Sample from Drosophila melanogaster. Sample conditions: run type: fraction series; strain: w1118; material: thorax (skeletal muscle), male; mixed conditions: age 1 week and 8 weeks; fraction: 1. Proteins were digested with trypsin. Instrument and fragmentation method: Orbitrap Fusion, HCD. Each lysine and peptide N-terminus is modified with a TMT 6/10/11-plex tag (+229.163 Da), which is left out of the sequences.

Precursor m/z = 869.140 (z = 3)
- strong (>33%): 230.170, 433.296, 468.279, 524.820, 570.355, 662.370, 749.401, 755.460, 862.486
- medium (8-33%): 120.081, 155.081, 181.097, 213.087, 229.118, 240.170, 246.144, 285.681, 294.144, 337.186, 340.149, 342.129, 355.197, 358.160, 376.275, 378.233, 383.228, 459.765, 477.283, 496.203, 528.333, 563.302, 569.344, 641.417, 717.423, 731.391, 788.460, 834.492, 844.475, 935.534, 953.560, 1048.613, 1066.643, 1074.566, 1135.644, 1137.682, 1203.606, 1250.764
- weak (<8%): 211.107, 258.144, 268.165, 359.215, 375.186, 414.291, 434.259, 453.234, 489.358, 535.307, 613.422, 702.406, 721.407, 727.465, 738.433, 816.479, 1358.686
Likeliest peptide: GFEVSIPDEPGISLFAFHGK
Estimated probability: 0.99
Alternatives: none
Mods: only the fixed ones
Matched intensity: 64%
Backbone bonds with an ion: 15 of 19
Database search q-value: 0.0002
Measured neutral mass: 2604.398 Da
Stretches of unproven order: G1-F2, P7-D8, P10-I12
What each peak is: 862.486: b6 | 749.401: b5 | 433.296: y2 | 570.355: y3 | 468.279: internal-PGISL | 230.170: tag ion | 662.370: b4 | 563.302: b3 | 717.423: y4 | 731.391: b5-H2O | 788.460: y5 | 376.275: y1 | 1203.606: b9 | 342.129: internal-PDE | 844.475: b6-H2O | 935.534: y6 | 285.681: y3^2+ | 1135.644: y8 | 834.492: a6 | 1074.566: b8 | 213.087: internal-PD | 496.203: internal-PDEPG | 1048.613: y7 | 155.081: internal-PG | 229.118: internal-EV | 120.081: Imm-F | 355.197: internal-PGIS | 211.107: internal-EV-H2O | 434.259: b2 | 535.307: a3 | 721.407: a5 | 359.215: y4^2+ | 258.144: internal-GIS | 268.165: internal-PGI